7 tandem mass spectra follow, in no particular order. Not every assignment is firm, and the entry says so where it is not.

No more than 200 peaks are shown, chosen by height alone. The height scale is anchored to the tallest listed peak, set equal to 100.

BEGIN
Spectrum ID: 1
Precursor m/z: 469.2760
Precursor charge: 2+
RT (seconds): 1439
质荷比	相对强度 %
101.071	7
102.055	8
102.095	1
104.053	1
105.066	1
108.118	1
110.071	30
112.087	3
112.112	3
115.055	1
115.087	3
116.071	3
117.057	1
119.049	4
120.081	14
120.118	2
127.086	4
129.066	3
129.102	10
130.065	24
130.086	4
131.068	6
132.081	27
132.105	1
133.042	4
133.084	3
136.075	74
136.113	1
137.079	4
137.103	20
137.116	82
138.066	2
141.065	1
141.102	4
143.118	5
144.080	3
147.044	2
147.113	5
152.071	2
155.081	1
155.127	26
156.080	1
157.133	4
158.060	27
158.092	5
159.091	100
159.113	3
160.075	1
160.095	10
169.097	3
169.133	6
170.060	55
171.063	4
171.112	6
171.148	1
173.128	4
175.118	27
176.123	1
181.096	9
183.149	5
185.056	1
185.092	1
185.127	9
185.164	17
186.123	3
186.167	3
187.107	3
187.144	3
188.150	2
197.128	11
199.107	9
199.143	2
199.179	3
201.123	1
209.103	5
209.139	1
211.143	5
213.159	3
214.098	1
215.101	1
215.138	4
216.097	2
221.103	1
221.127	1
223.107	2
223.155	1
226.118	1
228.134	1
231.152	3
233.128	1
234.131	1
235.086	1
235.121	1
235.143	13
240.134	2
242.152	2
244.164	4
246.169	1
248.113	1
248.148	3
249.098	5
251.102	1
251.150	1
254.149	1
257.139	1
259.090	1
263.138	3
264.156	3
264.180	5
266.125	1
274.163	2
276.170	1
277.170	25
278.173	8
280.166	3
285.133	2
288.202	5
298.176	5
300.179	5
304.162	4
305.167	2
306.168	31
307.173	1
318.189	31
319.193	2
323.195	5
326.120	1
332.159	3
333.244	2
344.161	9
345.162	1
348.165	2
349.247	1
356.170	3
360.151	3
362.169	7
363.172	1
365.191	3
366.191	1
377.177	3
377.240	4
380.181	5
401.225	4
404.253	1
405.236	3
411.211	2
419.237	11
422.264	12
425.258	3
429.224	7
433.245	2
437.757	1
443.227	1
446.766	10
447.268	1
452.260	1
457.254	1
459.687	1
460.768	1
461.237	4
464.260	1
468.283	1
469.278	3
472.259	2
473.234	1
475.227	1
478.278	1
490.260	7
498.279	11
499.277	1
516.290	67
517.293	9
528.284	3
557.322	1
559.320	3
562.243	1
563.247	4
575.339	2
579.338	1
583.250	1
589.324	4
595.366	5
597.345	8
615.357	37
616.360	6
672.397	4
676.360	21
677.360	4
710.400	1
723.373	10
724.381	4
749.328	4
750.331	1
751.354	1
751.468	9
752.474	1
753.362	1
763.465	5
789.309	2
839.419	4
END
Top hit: WK[+8.0142]VPTYK[+8.0142]
Conf.: high
PTMs: a heavy SILAC label on K2 and a heavy SILAC label on K7 | Backbone bonds with an ion: 6 of 6 | From protein: DNA-dependent protein kinase catalytic subunit (PRKDC, P78527) | Position in protein: 519-525
Peak annotations: W immonium 159.091 | y1-H2O 137.116 | Y immonium 136.075 | y4 516.290 | y5 615.357 | b2-NH3 306.168 | y2 318.189 | y1 155.127 | b3 422.264 | y4-H2O 498.279 | y3 419.237 | W immonium M+1 160.095 | y6 751.468 | y4 M+1 517.293 | int PTY-H2O 344.161 | y5-H2O 597.345 | int PTY 362.169 | y5 M+1 616.360 | b2 323.195 | y2-H2O 300.179 | int VPT 298.176 | y3-H2O 401.225 | Y immonium M+1 137.079 | int VPTY 461.237 | parent++ 469.278 | b3-NH3 405.236 | int VPT-H2O 280.166 | y2 M+1 319.193 | b2-NH3 M+1 307.173 | b3-H2O 404.253 | y6 M+1 752.474 | int PTY-H2O M+1 345.162 | int PTY M+1 363.172 | parent-NH3++ 460.768

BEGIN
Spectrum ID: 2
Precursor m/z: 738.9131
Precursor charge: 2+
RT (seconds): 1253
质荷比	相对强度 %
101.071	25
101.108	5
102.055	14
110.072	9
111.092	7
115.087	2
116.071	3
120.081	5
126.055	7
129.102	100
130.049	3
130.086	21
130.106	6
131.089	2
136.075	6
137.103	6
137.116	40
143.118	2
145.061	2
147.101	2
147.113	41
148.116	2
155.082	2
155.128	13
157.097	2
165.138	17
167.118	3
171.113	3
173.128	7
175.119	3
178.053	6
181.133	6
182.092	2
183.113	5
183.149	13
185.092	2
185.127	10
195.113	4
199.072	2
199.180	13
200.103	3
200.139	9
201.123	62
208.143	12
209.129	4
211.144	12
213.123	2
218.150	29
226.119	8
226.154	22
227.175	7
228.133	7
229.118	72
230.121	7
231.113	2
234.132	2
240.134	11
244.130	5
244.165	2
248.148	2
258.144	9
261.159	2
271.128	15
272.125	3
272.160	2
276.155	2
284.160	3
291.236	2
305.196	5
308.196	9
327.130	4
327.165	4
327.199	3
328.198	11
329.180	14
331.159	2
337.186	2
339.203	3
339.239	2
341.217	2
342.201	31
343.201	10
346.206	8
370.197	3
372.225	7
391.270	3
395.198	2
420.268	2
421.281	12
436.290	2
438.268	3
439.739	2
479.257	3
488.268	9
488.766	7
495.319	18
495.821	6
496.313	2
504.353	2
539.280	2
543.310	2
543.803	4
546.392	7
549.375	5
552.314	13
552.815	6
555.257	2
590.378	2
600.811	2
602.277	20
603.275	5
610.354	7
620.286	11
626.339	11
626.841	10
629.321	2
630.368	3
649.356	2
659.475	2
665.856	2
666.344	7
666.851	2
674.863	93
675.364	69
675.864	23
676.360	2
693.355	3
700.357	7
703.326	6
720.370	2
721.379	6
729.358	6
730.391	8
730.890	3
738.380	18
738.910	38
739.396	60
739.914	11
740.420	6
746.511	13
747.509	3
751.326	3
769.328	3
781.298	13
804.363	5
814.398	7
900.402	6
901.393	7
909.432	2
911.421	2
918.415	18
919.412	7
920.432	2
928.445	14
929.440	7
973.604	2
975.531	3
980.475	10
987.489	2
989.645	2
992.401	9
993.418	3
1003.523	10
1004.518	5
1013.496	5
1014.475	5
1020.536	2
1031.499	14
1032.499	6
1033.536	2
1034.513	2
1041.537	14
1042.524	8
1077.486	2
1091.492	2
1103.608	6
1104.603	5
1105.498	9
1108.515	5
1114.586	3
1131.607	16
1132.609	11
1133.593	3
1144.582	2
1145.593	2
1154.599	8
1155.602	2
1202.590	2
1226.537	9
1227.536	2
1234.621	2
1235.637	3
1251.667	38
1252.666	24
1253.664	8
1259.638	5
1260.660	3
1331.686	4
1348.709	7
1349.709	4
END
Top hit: KPPLLNNAD[-18.0106]SVQAK
Conf.: low
Close rivals: KPPLLNNADS[-18.0106]VQAK [very low]
Localization is not certain.
From protein: Poly [ADP-ribose] polymerase 1 (PARP1, P09874) | Position in protein: 748-761
Peak annotations for the first candidate: y1-H2O 129.102 | y13++ 674.863 | y13++ M+1 675.364 | y2-NH3 201.123 | y1 147.113 | parent++ 738.910 | y12 1251.667 | y2 218.150 | Q immonium 101.071 | y12 M+1 1252.666 | y13++ M+2 675.864 | b2 226.154 | y1-NH3 130.086 | b11 1131.607 | y9 928.445 | y3-NH3 329.180 | y10 1041.537 | int PLLNN 552.314 | b2-H2O 208.143 | int PPLL 421.281 | b11 M+1 1132.609 | y12++ 626.339 | y3-H2O 328.198 | y12++ M+1 626.841 | int PPL 308.196 | y2-H2O 200.139 | parent-NH3++ 730.391 | y3 346.206 | y12 M+2 1253.664 | y11 1154.599 | y7 700.357 | y8 814.398 | y13 1348.709 | y13-NH3++ 666.344 | y1-H2O M+1 130.106 | a1 101.108 | b3-H2O 305.196 | b5 549.375 | y13-NH3 1331.686 | b2-NH3 209.129 | y13 M+1 1349.709 | int PLLN 438.268 | parent-NH3++ M+1 730.890 | b11-NH3 1114.586 | y9-NH3 911.421 | y12-NH3 1234.621 | y13++ M+3 676.360 | y1 M+1 148.116 | y11 M+1 1155.602 | b13++ 665.856 | y1-NH3 M+1 131.089 | y6 629.321 | y13-NH3++ M+1 666.851 | int LLN 341.217 | b4 436.290

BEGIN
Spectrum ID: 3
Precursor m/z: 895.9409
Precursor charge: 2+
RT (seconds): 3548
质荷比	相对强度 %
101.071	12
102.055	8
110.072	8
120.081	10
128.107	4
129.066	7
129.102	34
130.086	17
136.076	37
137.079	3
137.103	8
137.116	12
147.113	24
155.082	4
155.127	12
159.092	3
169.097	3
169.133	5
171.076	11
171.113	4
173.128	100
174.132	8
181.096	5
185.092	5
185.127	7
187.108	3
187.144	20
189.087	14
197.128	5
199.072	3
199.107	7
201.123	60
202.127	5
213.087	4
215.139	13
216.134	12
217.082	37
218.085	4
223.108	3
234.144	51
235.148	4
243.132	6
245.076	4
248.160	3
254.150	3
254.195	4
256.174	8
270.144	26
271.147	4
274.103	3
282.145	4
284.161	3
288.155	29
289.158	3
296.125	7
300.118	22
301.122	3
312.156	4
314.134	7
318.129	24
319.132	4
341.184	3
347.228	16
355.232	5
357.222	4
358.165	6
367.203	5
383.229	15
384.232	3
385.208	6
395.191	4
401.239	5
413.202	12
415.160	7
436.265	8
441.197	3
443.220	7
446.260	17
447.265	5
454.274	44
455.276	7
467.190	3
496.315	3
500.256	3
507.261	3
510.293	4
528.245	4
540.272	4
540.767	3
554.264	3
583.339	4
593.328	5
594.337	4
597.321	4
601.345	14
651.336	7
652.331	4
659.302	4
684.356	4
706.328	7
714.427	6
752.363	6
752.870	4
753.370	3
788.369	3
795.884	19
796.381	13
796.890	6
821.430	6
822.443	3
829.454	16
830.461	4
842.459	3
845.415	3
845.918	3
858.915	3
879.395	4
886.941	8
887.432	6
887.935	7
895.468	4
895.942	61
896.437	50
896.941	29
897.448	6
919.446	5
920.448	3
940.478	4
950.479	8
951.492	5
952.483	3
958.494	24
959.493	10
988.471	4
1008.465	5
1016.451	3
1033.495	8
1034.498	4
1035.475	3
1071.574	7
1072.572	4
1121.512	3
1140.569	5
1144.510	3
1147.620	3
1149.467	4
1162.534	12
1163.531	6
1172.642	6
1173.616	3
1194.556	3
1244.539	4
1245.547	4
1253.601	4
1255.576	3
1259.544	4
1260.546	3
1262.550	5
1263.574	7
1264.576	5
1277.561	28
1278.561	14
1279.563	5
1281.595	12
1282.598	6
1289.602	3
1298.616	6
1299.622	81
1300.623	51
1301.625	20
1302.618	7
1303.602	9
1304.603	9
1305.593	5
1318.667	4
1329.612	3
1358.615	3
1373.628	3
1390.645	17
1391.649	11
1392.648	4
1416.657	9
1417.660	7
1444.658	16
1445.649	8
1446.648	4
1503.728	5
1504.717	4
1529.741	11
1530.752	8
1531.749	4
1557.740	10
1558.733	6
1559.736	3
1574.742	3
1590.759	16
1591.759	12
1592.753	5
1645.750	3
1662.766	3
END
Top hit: unknown

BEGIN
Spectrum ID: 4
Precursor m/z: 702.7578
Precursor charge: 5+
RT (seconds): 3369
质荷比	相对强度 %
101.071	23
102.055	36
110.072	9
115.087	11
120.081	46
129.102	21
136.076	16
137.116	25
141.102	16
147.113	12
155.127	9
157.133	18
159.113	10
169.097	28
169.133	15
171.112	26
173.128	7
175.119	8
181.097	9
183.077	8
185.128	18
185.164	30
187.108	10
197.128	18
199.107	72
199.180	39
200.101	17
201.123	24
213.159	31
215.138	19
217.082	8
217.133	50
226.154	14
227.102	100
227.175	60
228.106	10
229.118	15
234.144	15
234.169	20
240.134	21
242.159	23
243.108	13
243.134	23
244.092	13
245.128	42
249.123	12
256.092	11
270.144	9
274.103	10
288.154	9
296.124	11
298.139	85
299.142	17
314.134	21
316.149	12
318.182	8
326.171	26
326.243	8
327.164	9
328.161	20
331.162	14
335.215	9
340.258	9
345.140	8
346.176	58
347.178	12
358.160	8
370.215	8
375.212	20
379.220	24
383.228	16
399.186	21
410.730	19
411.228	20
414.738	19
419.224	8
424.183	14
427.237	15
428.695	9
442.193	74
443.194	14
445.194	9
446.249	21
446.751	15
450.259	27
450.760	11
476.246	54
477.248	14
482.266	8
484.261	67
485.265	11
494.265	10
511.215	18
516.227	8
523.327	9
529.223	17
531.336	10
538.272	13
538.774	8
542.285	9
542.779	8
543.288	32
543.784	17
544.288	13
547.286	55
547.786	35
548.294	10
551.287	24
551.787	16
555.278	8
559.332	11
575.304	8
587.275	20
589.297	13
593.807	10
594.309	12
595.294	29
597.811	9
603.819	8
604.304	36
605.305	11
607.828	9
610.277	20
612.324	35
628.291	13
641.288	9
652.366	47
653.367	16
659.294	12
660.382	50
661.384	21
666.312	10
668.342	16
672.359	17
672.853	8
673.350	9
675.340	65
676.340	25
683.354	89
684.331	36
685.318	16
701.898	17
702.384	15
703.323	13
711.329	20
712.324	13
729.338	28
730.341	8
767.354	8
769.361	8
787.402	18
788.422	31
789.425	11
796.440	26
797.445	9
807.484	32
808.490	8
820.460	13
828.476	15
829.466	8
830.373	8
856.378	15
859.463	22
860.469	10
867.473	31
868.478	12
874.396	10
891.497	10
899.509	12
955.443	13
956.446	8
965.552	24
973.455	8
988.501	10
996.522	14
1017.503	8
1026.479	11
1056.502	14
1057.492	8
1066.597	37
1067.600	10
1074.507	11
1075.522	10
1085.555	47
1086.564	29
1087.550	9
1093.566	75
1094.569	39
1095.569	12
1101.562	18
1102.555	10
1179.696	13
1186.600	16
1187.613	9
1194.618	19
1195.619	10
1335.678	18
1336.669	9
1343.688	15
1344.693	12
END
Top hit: TPK[+8.0142]PVEPAASDLEPFTPTDQSVTPEAIAQGGQSK[+8.0142]
Conf.: high
PTMs: a heavy SILAC label on K3 and a heavy SILAC label on K34 | Backbone bonds with an ion: 22 of 33 | From protein: Mediator of DNA damage checkpoint protein 1 (MDC1, Q14676) | Position in protein: 1649-1682
Peak annotations: y7 683.354 | int EPA 298.139 | y11 1093.566 | int PTDQ 442.193 | b2 199.107 | y5 484.261 | int PFT 346.176 | y11++ 547.286 | b6 660.382 | F immonium 120.081 | y11 M+1 1094.569 | E immonium 102.055 | y11++ M+1 547.786 | y6 612.324 | y9 867.473 | y6-NH3 595.294 | b9++ 450.259 | int PVE 326.171 | y8 796.440 | a2 171.112 | y1-H2O 137.116 | b11++ 551.287 | b7++ 379.220 | Q immonium 101.071 | y2 242.159 | int TPEA 399.186 | int PTD 314.134 | int PAA 240.134 | b6 M+1 661.384 | y12 1194.618 | b8++ 414.738 | b11 1101.562 | int PTDQS 529.223 | b13++ 672.359 | int EPA M+1 299.142 | b11++ M+1 551.787 | b13 1343.688 | b8 828.476 | y4 427.237 | b20-H2O++ 1056.502 | int PTDQ M+1 443.194 | y10 996.522 | int PTDQSV 628.291 | int QGG 243.108 | y12-NH3++ 589.297 | int PFT M+1 347.178 | b9 899.509 | int SDL 316.149 | y9 M+1 868.478 | y11 M+2 1095.569 | b13 M+1 1344.693 | y6-H2O 594.309 | int PTD-H2O 296.124 | int ASD-H2O 256.092 | b9++ M+1 450.760 | int PK[+8.0142]PVE 559.332 | y5 M+1 485.265 | b5 531.336 | int ASD 274.103 | y12 M+1 1195.619 | y12++ 597.811 | b11-H2O++ 542.285 | b2-H2O 181.097 | y1 155.127 | int PAAS 327.164 | int SVT 288.154 | int SDLE 445.194 | int SVT-H2O 270.144 | y8 M+1 797.445 | b3 335.215 | b12++ 607.828 | y3 370.215 | int TDQ 345.140 | int PAASDL 555.278 | int DLE 358.160 | b11-NH3++ 542.779

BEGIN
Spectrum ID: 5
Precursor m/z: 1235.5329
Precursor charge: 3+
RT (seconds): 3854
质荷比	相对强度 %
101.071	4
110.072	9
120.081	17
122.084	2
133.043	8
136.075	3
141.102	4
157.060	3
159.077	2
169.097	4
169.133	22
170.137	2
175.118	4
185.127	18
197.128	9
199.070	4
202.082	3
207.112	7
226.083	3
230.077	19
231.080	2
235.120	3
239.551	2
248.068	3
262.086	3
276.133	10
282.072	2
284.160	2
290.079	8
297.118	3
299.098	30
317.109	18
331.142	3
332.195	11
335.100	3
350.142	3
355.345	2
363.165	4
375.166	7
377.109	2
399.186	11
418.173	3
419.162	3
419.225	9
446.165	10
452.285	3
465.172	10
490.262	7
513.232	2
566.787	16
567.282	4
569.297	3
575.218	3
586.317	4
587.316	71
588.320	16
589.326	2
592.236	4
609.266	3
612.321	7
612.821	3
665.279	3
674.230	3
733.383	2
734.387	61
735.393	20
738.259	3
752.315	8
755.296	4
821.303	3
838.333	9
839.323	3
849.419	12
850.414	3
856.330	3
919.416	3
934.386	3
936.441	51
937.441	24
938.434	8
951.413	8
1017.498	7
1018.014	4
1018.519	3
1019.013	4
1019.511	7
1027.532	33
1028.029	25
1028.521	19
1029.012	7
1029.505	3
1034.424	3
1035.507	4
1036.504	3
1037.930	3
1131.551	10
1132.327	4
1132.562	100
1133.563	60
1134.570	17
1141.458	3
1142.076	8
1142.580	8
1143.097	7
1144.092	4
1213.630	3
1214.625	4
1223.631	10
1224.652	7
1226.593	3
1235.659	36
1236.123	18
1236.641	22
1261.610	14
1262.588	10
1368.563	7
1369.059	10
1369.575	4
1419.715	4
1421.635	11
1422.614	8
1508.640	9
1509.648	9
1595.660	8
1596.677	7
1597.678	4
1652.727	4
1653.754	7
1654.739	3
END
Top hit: DNSFQYTIPHDDSLSGSSSASSC[+57.0215]EPVSDFPASFR[+10.0083]
Conf.: high
PTMs: carbamidomethylation on C23 and a heavy SILAC label on R34 | Backbone bonds with an ion: 16 of 33 | From protein: Zinc finger protein 512 (ZNF512, Q96ME7) | Position in protein: 39-72
Peak annotations: y10 1132.562 | y5 587.316 | y6 734.387 | y10 M+1 1133.563 | y8 936.441 | b3-H2O 299.098 | y8 M+1 937.441 | int PV-CO 169.133 | y6 M+1 735.393 | b2 230.077 | y1 185.127 | b3 317.109 | y10 M+2 1134.570 | F immonium 120.081 | y5 M+1 588.320 | y10++ 566.787 | y11 1261.610 | y7 849.419 | y2 332.195 | y12 1421.635 | int PVSD 399.186 | int PHDD 465.172 | b4-H2O 446.165 | int FQ 276.133 | y3 419.225 | b7-H2O 838.333 | int PV 197.128 | H immonium 110.072 | b8-H2O 951.413 | b13-NH3++ 752.315 | C(cam) immonium 133.043 | int C[+57.0215]E 290.079 | y9-H2O 1017.498 | y4 490.262 | int PA 169.097 | b5 592.236 | b6 755.296 | int SFQ 363.165 | Q immonium 101.071 | int PA-CO 141.102 | y9 1035.507 | b7-NH3 839.323 | b5-NH3 575.218 | Y immonium 136.075 | y9 M+1 1036.504 | a2 202.082 | int SC[+57.0215] 248.068 | int PHD 350.142 | int PH 235.120 | b6-NH3 738.259 | y7 M+1 850.414 | y8-NH3 919.416 | y5-H2O 569.297 | int C[+57.0215]E-CO 262.086 | int SSC[+57.0215] 335.100 | y5 M+2 589.326 | int SA 159.077 | int PVS 284.160 | int SC[+57.0215]E 377.109 | b2 M+1 231.080 | int PV-CO M+1 170.137

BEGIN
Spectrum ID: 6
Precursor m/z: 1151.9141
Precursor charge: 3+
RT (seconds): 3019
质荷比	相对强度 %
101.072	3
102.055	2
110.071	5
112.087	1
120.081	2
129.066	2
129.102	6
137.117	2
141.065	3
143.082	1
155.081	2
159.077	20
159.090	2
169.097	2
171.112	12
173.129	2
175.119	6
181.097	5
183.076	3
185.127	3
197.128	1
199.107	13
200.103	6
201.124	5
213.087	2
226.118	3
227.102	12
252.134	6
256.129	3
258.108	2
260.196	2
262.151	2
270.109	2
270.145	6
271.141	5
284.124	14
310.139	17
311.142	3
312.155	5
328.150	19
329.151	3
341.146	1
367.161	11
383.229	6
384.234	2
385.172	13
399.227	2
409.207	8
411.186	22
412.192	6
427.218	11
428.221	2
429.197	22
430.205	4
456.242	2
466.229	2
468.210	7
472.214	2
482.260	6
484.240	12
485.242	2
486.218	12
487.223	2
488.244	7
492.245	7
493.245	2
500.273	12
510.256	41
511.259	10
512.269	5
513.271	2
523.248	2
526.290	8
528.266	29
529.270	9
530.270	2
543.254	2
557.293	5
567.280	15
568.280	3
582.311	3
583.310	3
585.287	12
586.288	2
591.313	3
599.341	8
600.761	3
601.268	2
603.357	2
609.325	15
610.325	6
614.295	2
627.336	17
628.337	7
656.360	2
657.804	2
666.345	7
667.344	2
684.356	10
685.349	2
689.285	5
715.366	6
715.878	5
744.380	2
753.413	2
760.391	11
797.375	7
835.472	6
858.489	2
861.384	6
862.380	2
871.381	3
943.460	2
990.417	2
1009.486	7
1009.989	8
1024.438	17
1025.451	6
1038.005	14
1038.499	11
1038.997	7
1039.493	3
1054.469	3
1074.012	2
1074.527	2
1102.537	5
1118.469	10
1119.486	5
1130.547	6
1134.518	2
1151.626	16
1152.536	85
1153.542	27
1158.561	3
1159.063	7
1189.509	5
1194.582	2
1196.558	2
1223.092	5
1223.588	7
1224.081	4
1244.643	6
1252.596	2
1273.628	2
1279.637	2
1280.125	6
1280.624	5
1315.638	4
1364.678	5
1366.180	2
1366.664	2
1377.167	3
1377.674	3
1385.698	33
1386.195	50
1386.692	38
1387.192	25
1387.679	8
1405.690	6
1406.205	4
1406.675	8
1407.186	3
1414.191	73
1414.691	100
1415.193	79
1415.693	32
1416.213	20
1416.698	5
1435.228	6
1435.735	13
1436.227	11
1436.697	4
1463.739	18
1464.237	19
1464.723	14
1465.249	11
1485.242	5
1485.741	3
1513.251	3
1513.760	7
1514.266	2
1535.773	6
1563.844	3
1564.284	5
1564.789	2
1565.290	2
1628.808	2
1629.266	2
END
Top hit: TPETVVPTALELQPSTSTD[+57.0215]RPVTSEPTSQATR
Conf.: very low
Peak annotations: y26++ M+1 1414.691 | y26++ M+2 1415.193 | y26++ 1414.191 | b5-H2O 510.256 | y26++ M+3 1415.693 | b5 528.266 | b4-H2O 411.186 | b4 429.197 | b3 328.150 | y27++ M+1 1464.237 | y27++ 1463.739 | b3-H2O 310.139 | b6 627.336 | b6-H2O 609.325 | y19++ 1038.005 | b2 199.107 | a5 500.273 | int PE 227.102 | a2 171.112 | y7 760.391 | int PETV 427.218 | y19++ M+1 1038.499 | b5-H2O M+1 511.259 | b5 M+1 529.270 | a6 599.341 | int PETVV 526.290 | y19++ M+2 1038.997 | b6 M+1 628.337 | y21++ M+1 1159.063 | y22++ M+1 1223.588 | y28++ M+1 1513.760 | b6-H2O M+1 610.325 | int QA 200.103 | int PTA-H2O 252.134 | int PTAL 383.229 | int TD[+57.0215]R-H2O 412.192 | y1 175.119 | y13++ 715.366 | int PTA 270.145 | y26-NH3++ 1405.690 | int PTALE 512.269 | b2-H2O 181.097 | y22++ 1223.092 | int TV 201.124 | y22++ M+2 1224.081 | int TD[+57.0215]R 430.205 | b15 1563.844 | b3 M+1 329.151 | y21++ 1158.561 | y19++ M+3 1039.493 | y28++ 1513.251 | b3-H2O M+1 311.142 | int AL 185.127 | Q immonium 101.072 | int QP 226.118 | y28++ M+2 1514.266 | y12 1273.628 | y23++ 1279.637 | int PETV M+1 428.221 | int PTALE M+1 513.271 | int PTAL M+1 384.234 | E immonium 102.055 | b5 M+2 530.270 | int TV-CO 173.129 | int VP 197.128 | R-NH3 immonium 112.087

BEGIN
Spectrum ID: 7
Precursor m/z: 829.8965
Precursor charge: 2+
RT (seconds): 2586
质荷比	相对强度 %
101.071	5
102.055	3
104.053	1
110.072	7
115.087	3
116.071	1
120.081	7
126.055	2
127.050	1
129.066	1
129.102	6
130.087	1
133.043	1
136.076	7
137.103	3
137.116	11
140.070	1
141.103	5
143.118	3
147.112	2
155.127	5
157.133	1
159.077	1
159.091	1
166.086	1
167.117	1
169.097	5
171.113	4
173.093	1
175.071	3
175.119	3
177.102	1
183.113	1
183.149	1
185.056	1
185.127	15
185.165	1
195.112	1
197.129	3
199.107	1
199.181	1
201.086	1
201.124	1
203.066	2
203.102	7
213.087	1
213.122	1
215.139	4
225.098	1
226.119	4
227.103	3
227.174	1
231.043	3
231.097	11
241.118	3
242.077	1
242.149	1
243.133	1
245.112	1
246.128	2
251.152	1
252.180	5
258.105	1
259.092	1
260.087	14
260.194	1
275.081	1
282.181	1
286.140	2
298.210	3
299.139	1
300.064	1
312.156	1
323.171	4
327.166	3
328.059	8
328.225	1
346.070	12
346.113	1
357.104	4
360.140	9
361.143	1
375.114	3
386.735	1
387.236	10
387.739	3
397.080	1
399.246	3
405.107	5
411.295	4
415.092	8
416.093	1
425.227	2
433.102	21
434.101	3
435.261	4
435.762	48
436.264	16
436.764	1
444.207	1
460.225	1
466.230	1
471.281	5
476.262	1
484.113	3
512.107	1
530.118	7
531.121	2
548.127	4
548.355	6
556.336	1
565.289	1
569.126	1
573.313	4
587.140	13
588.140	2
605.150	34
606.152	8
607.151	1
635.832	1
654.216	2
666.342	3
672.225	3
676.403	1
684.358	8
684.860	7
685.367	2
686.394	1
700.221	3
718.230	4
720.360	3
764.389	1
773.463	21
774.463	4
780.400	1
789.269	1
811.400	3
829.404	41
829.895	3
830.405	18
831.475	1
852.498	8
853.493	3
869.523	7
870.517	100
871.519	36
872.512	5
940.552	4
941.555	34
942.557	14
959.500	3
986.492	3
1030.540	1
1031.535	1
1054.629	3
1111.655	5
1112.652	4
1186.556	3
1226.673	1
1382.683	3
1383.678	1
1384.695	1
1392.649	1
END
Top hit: TEEIAEEEETVFPK[+8.0142]
Conf.: low
Peak annotations: b2 231.097 | y1-H2O 137.116 | b3 360.140 | F immonium 120.081 | a2 203.102 | y2 252.180 | y1 155.127 | y3 399.246 | E immonium 102.055 | parent++ 829.895 | y8 986.492 | b2-H2O 213.087 | b3 M+1 361.143

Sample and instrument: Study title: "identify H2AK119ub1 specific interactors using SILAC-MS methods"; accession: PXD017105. The sample analysed here came from Homo sapiens. The sample: strain: HEK293T; material: nuclear extract pull-down; extract: mononucleosome pull-down, in-gel digest; bait: H2AK119ub1 mononucleosome and unmodified H2A mononucleosome mixed. Enzymatic digestion was performed using trypsin. Acquired on Q Exactive with HCD.